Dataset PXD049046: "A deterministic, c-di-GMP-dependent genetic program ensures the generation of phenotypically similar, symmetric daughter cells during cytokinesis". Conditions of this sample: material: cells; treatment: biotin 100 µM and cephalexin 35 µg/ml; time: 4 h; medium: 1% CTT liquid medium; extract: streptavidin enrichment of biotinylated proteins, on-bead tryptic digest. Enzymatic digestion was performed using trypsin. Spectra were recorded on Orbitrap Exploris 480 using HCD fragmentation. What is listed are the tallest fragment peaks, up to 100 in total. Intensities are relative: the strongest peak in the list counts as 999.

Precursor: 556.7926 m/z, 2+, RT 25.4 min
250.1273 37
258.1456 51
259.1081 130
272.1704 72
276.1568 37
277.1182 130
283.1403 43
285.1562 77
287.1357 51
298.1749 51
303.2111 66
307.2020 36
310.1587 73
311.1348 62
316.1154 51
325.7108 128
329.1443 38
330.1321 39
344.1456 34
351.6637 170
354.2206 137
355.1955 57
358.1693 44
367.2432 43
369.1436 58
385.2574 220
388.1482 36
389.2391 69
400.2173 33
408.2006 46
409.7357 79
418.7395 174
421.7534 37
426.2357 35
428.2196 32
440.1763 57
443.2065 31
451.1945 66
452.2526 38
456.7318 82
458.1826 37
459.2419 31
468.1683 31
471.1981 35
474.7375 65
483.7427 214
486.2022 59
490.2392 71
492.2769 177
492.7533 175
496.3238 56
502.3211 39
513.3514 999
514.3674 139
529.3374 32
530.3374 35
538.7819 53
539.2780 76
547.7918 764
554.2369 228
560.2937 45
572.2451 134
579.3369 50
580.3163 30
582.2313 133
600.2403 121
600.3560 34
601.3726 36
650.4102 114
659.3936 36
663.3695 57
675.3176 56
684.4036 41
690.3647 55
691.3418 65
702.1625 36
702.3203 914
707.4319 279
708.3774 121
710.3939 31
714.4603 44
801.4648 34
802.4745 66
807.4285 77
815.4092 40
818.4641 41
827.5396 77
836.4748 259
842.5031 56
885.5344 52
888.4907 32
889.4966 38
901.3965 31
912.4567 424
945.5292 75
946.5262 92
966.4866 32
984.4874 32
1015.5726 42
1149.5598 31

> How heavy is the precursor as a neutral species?
That works out to 1111.571 Da: (m/z − 1.00728) × 2.

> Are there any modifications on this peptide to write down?
No, none.

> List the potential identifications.
EFEGHPLRK
Confidence in the match: very high, 99%
Other candidates: n/a

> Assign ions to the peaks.
303.2111 (y2), 513.3514 (y4), 650.4102 (y5), 325.7108 (y5++), 707.4319 (y6), 354.2206 (y6++), 836.4748 (y7), 418.7395 (y7++), 492.2769 (y8++), 277.1182 (b2), 600.2403 (b5), 966.4866 (b8), 483.7427 (b8++), 496.3238 (y4-NH3), 818.4641 (y7-H2O), 409.7357 (y7-H2O++), 259.1081 (b2-H2O), 388.1482 (b3-H2O), 582.2313 (b5-H2O), 474.7375 (b8-H2O++), 572.2451 (a5), 547.7918 (p-H2O++), 367.2432 (int(PLR)), 471.1981 (int(FEGH))

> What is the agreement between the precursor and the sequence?
The calculated m/z is 556.7960, so the error is -6.1 ppm.